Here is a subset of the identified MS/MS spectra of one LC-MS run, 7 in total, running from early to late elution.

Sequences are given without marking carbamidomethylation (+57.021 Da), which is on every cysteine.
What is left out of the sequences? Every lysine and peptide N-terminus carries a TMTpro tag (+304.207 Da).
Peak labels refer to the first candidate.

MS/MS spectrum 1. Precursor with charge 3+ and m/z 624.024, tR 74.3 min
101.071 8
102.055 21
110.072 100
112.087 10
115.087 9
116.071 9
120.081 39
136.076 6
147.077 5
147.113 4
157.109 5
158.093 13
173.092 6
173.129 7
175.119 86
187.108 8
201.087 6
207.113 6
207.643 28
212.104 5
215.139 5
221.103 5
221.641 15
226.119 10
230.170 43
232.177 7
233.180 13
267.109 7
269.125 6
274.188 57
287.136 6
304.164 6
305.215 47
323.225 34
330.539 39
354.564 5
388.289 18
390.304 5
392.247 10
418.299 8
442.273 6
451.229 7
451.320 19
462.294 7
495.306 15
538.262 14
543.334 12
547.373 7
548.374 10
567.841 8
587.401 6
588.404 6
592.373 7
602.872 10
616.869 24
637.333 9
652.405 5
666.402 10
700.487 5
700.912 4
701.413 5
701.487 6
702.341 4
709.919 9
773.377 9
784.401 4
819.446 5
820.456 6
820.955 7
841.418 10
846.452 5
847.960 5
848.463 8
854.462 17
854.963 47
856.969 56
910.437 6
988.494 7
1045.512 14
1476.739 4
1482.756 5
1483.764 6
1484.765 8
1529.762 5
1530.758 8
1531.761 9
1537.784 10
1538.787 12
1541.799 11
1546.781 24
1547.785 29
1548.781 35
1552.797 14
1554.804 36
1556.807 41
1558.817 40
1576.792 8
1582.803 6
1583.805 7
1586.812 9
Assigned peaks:
  175.12 y1
  305.22 whole tag
  120.08 imm F
  616.87 b6 2+
  102.06 imm E
  538.26 y4
  1045.51 y9
  158.09 y1-NH3
  543.33 b5 2+
  226.12 y3 2+
  666.40 b7 2+
  392.25 b1
  112.09 imm R-NH3
  841.42 y7
  709.92 b8 2+
  637.33 y5
  988.49 y8
  451.23 y3
  304.16 y2
  287.14 y2-NH3
  701.41 b8-H2O 2+ M+1
  157.11 y1-H2O
  784.40 y6
  700.91 b8-H2O 2+
Assignment: SKGFGFVSFER as its M+1 isotope (confident, 99%)
Formula: C75[13C]14H135N17[15N]4O22

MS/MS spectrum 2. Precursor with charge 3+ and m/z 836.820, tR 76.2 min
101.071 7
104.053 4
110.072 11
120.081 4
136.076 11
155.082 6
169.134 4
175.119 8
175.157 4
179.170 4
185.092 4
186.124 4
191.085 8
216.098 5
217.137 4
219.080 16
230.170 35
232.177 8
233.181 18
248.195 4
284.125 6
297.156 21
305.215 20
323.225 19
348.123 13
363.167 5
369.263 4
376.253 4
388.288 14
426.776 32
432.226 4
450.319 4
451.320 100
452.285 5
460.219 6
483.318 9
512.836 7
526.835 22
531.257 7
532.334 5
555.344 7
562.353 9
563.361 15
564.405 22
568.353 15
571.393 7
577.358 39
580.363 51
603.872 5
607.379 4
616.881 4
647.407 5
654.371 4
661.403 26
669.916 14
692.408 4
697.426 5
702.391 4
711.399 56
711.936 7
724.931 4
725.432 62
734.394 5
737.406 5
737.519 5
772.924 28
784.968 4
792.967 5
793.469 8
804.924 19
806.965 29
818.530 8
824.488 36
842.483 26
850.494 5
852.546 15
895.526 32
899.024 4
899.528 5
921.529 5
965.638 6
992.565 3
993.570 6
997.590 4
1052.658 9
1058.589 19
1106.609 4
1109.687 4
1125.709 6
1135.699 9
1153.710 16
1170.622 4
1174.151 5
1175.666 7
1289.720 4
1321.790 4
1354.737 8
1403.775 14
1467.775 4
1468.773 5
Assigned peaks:
  451.32 y1
  725.43 b8 2+
  711.40 y3
  580.36 y2
  577.36 b5 2+
  824.49 y4
  895.53 y5
  426.78 b2 2+
  806.97 b9 2+
  842.48 b10 2+
  661.40 b7 2+
  526.84 b4 2+
  297.16 int(PAQ)
  305.22 whole tag
  1058.59 y6
  1153.71 b5
  568.35 b5-H2O 2+
  563.36 y2-H2O M+1
  852.55 b2
  136.08 imm Y
  483.32 b3 2+
  1052.66 b4
  562.35 y2-H2O
  1135.70 b5-H2O
  1354.74 y9
  531.26 int(PAQYA)
  101.07 imm Q
  460.22 int(PAQY)
  1125.71 a5
  737.52 b1
  899.53 b11 2+ M+1
  363.17 int(AQY)
  1321.79 b7
  616.88 b6-H2O 2+
  899.02 b11 2+
  104.05 imm M
  369.26 b1 2+
Assignment: KDLSTPAQYALMEK as its M+1 isotope (confident, 99%)
Formula: C94[13C]21H190N20[15N]6O32S

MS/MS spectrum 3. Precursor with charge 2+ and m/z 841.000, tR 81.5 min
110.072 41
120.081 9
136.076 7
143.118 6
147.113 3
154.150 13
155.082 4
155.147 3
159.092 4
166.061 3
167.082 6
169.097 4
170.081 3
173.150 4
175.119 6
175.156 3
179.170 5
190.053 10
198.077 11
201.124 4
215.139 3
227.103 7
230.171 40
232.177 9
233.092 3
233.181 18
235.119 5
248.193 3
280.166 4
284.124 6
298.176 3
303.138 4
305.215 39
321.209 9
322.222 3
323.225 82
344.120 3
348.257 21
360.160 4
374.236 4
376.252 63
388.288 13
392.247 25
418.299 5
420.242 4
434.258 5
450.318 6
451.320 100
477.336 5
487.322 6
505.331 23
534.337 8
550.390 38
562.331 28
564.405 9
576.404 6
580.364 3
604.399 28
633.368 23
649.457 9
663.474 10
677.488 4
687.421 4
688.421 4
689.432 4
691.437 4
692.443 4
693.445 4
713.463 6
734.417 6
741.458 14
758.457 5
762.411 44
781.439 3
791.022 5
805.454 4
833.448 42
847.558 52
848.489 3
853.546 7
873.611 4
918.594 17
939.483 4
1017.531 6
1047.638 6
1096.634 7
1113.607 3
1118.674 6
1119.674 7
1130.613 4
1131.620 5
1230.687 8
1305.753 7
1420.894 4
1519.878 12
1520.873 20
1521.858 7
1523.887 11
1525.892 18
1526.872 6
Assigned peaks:
  451.32 y1
  376.25 b1
  847.56 y5
  762.41 b4
  833.45 b5
  305.22 whole tag
  550.39 y2
  562.33 b2
  633.37 b3
  348.26 a1
  918.59 y6
  663.47 y3
  534.34 a2
  1119.67 y8 M+1
  1017.53 b7
  734.42 a4
  1047.64 y7
  1118.67 y8
  1131.62 b8 M+1
  1130.61 b8
  805.45 a5
  280.17 int(PSL-H2O)
  159.09 imm W
  298.18 int(PSL)
Assignment: AWAEAPSLVK as its M+1 isotope (fairly confident, 90%)
Formula: C66[13C]14H128N14[15N]4O20

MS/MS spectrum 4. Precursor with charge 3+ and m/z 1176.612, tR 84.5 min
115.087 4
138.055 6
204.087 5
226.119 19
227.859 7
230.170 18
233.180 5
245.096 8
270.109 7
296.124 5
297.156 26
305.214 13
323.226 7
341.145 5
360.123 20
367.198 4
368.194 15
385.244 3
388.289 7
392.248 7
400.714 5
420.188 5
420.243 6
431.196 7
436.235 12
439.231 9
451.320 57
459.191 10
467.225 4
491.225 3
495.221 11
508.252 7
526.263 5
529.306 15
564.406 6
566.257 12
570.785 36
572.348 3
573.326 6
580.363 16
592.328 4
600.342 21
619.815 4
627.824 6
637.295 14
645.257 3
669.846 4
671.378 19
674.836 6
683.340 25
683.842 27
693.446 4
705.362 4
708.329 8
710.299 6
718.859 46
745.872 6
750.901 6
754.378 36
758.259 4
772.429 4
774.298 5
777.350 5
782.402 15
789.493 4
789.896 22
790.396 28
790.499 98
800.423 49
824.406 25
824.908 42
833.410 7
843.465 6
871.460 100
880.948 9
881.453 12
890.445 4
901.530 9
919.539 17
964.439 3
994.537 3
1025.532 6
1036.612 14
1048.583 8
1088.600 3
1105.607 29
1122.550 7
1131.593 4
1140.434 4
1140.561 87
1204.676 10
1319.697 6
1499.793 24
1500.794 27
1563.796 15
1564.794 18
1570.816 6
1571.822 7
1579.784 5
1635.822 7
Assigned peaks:
  871.46 b6
  790.50 y4
  1140.56 b9
  451.32 y1
  800.42 b5
  718.86 b12 2+
  824.91 b15-H2O 2+ M+1
  570.79 b9 2+
  754.38 b13 2+
  1105.61 y7
  790.40 b14 2+ M+1
  1500.79 y11-CH4SO M+1
  683.84 b11 2+ M+1
  297.16 int(PQA)
  824.41 b15-H2O 2+
  683.34 b11 2+
  1499.79 y11-CH4SO
  789.90 b14 2+
  600.34 b3
  360.12 int(PM[Oxidation]D)
  671.38 b4
  226.12 int(PQ)
  1564.79 y11 M+1
  919.54 y5
  580.36 y2
  782.40 y11 2+
  1563.80 y11
  529.31 b2
  368.19 int(PQAA)
  305.21 whole tag
  566.26 int(PGDPQA)
  881.45 b16-H2O 2+ M+1
  436.24 b6 2+
  495.22 int(PGDPQ)
  459.19 int(PM[Oxidation]DV)
  1204.68 y8
  439.23 int(PQAAA)
  880.95 b16-H2O 2+
  901.53 y5-H2O
  245.10 int(PM[Oxidation])
  1048.58 y6
  833.41 b15 2+
  392.25 b1
  270.11 int(PGD)
  1122.55 b9-H2O
  1319.70 y9
  843.47 a6
  1025.53 b8
  400.71 b5 2+
  526.26 int(PQAAAS)
  341.15 int(DPQ)
  772.43 a5
  693.45 y3
  385.24 int(ASLL)
  572.35 a3
  645.26 int(PM[Oxidation]DVGE)
Assignment: SHAAEAPGDPQAAASLLAPM[Oxidation]DVGEEPLEK as its M+2 isotope (confident, 99%)
Formula: C140[13C]14H247N35[15N]4O52S

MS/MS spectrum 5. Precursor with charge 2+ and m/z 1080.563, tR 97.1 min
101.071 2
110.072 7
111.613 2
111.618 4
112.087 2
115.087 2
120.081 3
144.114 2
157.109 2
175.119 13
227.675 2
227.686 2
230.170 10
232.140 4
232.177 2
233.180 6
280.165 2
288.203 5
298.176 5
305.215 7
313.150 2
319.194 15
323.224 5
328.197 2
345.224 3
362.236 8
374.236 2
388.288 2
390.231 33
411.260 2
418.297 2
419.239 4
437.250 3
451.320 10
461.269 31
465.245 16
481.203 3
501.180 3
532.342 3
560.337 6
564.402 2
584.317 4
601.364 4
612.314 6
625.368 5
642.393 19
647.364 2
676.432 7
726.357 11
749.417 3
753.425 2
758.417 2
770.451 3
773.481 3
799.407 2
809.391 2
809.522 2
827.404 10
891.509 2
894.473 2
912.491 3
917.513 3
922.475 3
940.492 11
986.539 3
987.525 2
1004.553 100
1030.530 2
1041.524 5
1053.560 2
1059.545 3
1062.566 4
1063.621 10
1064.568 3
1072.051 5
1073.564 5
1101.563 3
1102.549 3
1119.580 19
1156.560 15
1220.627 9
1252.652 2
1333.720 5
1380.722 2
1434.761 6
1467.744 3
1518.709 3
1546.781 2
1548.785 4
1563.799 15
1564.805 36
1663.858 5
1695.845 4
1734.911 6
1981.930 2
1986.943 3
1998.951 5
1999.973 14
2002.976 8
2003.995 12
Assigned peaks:
  1004.55 y9
  1119.58 y10
  642.39 y6
  465.25 b1
  1156.56 b7
  175.12 y1
  940.49 b5
  726.36 b3
  827.40 b4
  1220.63 y11
  305.22 whole tag
  1434.76 y13
  612.31 b2
  1333.72 y12
  1072.05 prec-NH3 2+
  625.37 y6-NH3
  1041.52 b6
  298.18 int(PSL)
  1548.79 y14
  584.32 a2
  232.14 y2
  437.25 a1
  345.22 y3
  1101.56 y10-H2O
  917.51 y8
  120.08 imm F
  922.48 b5-H2O
  1518.71 b10
  1102.55 y10-NH3
  986.54 y9-H2O
  770.45 y7
  912.49 a5
  101.07 imm Q
  411.26 int(PSLL)
  112.09 imm R-NH3
  799.41 a4
  328.20 y3-NH3
  753.43 y7-NH3
  987.53 y9-NH3
  157.11 y1-H2O
  280.17 int(PSL-H2O)
  313.15 int(QPS)
  809.39 b4-H2O
Assignment: CFNTLTN[Deamidated]SFQPSLLGR (confident, 99%)
Formula: C89[13C]7H151N23[15N]2O29S

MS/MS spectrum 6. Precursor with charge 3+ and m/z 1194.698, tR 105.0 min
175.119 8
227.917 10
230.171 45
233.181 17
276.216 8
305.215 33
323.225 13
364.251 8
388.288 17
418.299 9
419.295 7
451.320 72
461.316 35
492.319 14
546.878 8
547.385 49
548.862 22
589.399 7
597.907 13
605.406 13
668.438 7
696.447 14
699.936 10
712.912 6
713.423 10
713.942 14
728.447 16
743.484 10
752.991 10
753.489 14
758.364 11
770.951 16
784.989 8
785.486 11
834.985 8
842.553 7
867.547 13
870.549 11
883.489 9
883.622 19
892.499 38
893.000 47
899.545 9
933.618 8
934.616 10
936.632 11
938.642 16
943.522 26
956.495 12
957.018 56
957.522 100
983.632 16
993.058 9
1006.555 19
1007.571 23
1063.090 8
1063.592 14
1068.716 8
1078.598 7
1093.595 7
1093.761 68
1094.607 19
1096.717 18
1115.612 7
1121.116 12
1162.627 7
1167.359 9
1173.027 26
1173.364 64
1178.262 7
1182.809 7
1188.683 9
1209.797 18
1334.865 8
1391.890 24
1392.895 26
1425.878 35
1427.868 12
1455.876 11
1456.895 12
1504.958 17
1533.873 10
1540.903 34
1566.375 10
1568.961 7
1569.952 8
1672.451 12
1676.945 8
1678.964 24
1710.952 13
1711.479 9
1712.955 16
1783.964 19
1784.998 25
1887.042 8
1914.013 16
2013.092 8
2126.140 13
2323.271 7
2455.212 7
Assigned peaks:
  957.52 b14 2+ M+1
  451.32 y1
  1093.76 y4
  957.02 b14 2+
  547.39 y4 2+
  893.00 b13 2+ M+1
  892.50 b13 2+
  461.32 b1
  1425.88 b10
  1540.90 b11
  305.22 whole tag
  1392.90 y8-CH4SO M+1
  1391.89 y8-CH4SO
  548.86 b7 2+
  883.62 y2
  1006.56 b15 2+
  1096.72 b7
  1209.80 b8
  770.95 b11 2+
  728.45 y8 2+
  983.63 b6
  696.45 y8-CH4SO 2+
  753.49 y9-CH4SO 2+ M+1
  492.32 b6 2+
  1063.59 b16 2+ M+1
  605.41 b8 2+
  597.91 y5 2+
  785.49 y9 2+ M+1
  870.55 b5
  1455.88 y8
  699.94 y7 2+
  752.99 y9-CH4SO 2+
  883.49 b13-H2O 2+
  1334.87 y7-CH4SO
  1068.72 a7
  1569.95 y9 M+1
  1063.09 b16 2+
  834.99 b12 2+
  784.99 y9 2+
  842.55 a5
  589.40 y5-NH3 2+
  1568.96 y9
Assignment: RPNVVLLLTDDQDEVLGGM[Oxidation]TPLKK as its M+2 isotope (confident, 99%)
Formula: C140[13C]21H274N34[15N]6O47S

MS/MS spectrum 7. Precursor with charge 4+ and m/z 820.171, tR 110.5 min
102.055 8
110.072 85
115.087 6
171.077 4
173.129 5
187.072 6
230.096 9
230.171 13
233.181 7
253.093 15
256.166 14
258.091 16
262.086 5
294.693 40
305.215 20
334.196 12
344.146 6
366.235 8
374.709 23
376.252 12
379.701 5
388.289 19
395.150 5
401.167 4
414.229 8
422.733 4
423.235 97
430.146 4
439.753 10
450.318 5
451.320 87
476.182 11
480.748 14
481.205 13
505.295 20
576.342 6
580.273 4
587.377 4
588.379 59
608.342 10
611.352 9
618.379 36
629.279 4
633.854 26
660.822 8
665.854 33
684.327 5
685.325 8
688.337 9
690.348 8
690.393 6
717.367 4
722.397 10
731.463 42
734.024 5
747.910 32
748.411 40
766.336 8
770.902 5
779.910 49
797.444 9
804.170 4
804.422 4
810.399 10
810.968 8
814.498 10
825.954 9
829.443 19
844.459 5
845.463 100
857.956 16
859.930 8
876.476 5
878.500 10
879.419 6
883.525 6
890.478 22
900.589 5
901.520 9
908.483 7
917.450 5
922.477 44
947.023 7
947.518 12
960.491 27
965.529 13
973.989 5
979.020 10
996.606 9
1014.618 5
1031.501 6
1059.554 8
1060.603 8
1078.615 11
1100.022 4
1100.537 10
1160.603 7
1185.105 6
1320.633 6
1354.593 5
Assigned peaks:
  845.46 y4
  423.24 y4 2+
  451.32 y1
  110.07 imm H
  588.38 y2
  779.91 b11 2+
  922.48 b14 2+
  731.46 b4
  294.69 y2 2+
  748.41 y3
  618.38 b3
  665.85 b9 2+
  960.49 y5
  374.71 y3 2+
  305.22 whole tag
  505.30 b2
  829.44 b12 2+
  857.96 b13 2+
  258.09 int(PC)
  253.09 int(HD)
  480.75 y5 2+
  481.21 int(HDLD)
  965.53 b6
  376.25 b1
  947.52 b6-H2O
  1078.62 b7
  476.18 int(CTVD)
  979.02 b15 2+
  878.50 b5
  810.40 y11 2+
  608.34 b8 2+
  722.40 b10 2+
  814.50 b5-CH4SO
  230.10 int(PC-CO)
  102.06 imm E
  1060.60 b7-H2O
  1059.55 y6
  660.82 y8 2+
  859.93 y12 2+
  1160.60 y7
  1320.63 y8
  1031.50 y15 2+
  344.15 int(DLD)
  187.07 int(GE)
  395.15 int(PCH)
  917.45 y13 2+
  973.99 y14 2+
  1014.62 b7-CH4SO
  262.09 int(CT)
  770.90 b11-H2O 2+
  1100.02 y16 2+
  717.37 y9 2+
  401.17 int(DVGE)
Assignment: AELLM[Oxidation]SLHDLDVGEICTVDPCHK as its M+1 isotope (confident, 99%)
Formula: C128[13C]14H232N32[15N]4O45S3

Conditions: The sample: organism: Homo sapiens; influenza A virus; strain: A549; material: cells; fraction: F13. Digestion of the proteins employed trypsin. MS/MS fragmentation: HCD.